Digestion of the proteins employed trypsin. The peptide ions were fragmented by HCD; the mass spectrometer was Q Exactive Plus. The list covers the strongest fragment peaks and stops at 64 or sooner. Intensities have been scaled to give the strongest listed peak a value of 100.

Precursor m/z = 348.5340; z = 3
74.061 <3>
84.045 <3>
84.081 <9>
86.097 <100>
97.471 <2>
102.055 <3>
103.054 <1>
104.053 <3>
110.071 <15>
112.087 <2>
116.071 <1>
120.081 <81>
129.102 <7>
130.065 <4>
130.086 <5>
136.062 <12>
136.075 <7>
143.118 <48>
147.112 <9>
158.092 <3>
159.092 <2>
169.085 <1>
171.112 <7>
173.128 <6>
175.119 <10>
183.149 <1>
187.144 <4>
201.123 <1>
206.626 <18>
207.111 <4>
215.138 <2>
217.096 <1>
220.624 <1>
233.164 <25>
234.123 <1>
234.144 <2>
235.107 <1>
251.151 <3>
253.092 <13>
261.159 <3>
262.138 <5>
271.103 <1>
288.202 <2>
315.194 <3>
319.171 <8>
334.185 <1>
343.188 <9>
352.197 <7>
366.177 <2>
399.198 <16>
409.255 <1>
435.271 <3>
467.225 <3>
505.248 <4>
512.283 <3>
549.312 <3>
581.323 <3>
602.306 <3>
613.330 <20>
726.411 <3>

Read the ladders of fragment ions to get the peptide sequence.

Precursor neutral mass is 1042.580 Da (m/z 348.5340, charge state 3+).

y series, C-terminal residue first, counted from water plus a proton (19.018):
y1 147.112: +128.094 = K
y2 262.138: +115.026 = D
y3 399.198: +137.060 = H
y4 512.283: +113.085 = L/I
y5 613.330: +101.047 = T
y6 726.411: +113.081 = L/I
Spacing between the final y ion and MH+: 317.18 = a gap, left open

Result: {317.18}LTLHDK, incomplete where a mass is shown. Each L may be isoleucine.

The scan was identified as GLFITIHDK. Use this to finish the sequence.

Gap 317.18 -> GLF (317.174)
Peptide mass: 1042.581 Da (calculated).

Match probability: 99%
Fragment matches: 74.061 (y1^2+) | 84.081 (K-17 immonium) | 86.097 (L/I immonium) | 110.071 (H immonium) | 120.081 (F immonium) | 129.102 (y1-18) | 130.086 (y1-17) | 143.118 (a2) | 147.112 (y1) | 171.112 (b2) | 187.144 (int(IT-28)) | 215.138 (int(IT)) | 233.164 (int(LF-28)) | 251.151 (int(IH)) | 253.092 (int(HD)) | 261.159 (int(LF)) | 262.138 (y2) | 334.185 (int(TIH-18)) | 352.197 (int(TIH)) | 366.177 (int(IHD)) | 399.198 (y3) | 467.225 (int(TIHD)) | 512.283 (y4) | 613.330 (y5) | 726.411 (y6)